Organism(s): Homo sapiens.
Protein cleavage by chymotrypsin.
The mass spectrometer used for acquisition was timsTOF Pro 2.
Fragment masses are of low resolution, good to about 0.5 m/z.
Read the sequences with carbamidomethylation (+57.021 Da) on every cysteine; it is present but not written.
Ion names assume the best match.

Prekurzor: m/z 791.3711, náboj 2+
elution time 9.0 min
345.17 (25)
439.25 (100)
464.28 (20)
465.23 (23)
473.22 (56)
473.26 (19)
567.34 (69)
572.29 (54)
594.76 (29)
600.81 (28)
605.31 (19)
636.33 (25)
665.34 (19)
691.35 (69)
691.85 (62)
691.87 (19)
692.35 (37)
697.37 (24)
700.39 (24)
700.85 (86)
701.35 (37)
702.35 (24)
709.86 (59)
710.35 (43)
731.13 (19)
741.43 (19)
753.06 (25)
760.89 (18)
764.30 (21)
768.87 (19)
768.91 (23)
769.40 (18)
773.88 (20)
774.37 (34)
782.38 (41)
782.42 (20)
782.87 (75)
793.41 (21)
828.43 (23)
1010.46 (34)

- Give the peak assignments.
  y_3 +KEY	439.25
y_4 +K	567.34
y_8	1010.46
y_12^2	691.35
b_4	345.17
b_5 +Q	473.22
b_6 +V	572.29
b_12^2	636.33
b_13^2 +E	700.85
parent-18^2	782.38

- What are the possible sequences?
  AEGSQVNAEEKKEY, firm, 99%

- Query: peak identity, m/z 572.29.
  m/z 572.29: b_6, the first 6 residues (AEGSQV), charge 1+.

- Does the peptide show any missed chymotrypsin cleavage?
  None present.